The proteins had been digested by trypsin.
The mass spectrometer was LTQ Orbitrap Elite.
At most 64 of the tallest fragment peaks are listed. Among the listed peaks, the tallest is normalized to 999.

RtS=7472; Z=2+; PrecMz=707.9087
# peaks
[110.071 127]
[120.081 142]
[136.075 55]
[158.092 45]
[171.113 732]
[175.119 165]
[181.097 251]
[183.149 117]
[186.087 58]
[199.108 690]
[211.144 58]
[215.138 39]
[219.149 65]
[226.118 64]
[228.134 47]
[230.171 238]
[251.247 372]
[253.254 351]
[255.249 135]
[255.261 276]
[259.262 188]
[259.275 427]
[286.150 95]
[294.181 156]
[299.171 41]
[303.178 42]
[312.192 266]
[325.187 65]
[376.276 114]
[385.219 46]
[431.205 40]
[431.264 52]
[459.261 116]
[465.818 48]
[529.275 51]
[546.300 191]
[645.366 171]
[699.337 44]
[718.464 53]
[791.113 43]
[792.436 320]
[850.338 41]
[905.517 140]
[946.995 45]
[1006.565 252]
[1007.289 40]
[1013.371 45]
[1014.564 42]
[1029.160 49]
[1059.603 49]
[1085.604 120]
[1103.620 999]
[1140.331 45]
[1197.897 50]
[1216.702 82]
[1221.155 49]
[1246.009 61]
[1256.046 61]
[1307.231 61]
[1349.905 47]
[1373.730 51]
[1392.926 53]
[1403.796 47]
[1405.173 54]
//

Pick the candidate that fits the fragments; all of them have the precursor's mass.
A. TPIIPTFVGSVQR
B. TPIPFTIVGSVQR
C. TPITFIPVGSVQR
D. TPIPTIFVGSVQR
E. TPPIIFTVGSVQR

TPIPTIFVGSVQR, listed as D. Matched ions (b and y): 9 for A, 9 for B, 8 for C, 11 for D and 7 for E.

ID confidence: firm, 99%
Explained peaks: Imm-F at 120.081, y1-17 at 158.092, a2 at 171.113, y1 at 175.119, b2-18 at 181.097, int(PI-28) at 183.149, b2 at 199.108, int(PI) at 211.144, int(TI) at 215.138, int(VQ) at 228.134, y2-17 at 286.150, b3-18 at 294.181, y2 at 303.178, b3 at 312.192, y3-17 at 385.219, int(PTIF) at 459.261, y5-17 at 529.275, y5 at 546.300, y6 at 645.366, y7 at 792.436, y8 at 905.517, y9 at 1006.565, y10-18 at 1085.604, y10 at 1103.620, y11 at 1216.702